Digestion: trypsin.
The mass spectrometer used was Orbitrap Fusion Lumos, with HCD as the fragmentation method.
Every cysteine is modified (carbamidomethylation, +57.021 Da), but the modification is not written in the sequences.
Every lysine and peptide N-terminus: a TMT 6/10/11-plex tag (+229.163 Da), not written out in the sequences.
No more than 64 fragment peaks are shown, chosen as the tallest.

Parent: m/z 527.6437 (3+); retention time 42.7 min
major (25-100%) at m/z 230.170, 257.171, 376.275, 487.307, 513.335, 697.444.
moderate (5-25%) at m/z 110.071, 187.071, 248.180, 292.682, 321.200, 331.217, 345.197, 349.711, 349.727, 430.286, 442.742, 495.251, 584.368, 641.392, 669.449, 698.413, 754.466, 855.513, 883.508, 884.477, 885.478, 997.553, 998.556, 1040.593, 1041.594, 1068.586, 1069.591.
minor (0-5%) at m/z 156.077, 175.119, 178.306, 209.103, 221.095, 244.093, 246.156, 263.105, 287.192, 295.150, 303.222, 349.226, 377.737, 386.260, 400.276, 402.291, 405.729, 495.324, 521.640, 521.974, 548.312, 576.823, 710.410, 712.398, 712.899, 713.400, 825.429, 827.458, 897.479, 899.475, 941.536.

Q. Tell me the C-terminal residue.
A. K = lysine.

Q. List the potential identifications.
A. TVGPLGEGGAHK
Estimated confidence: 0.99

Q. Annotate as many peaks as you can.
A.
- H immonium, 110.071
- int. GE, 187.071
- int. AH, 209.103
- tag ion, 230.170
- int. GEG, 244.093
- y_2^2, 257.171
- a_1, 303.222
- y_4^2, 321.200
- b_1, 331.217
- y_5^2, 349.711
- y_1, 376.275
- a_2, 402.291
- b_2, 430.286
- y_7^2, 442.742
- b_3, 487.307
- y_2-H2O, 495.324
- y_2, 513.335
- precursor-H2O^3, 521.640
- precursor-H2O^3 M+1, 521.974
- y_4, 641.392
- a_5, 669.449
- b_5, 697.444
- y_5, 698.413
- b_6, 754.466
- y_6, 827.458
- a_7, 855.513
- b_7, 883.508
- y_7, 884.477
- b_9, 997.553
- a_10, 1040.593
- a_10 M+1, 1041.594
- b_10, 1068.586
- b_10 M+1, 1069.591

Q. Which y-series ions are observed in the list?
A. y1, y2, y4, y5, y6 and y7.

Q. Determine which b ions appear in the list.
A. b1, b2, b3, b5, b6, b7, b9 and b10.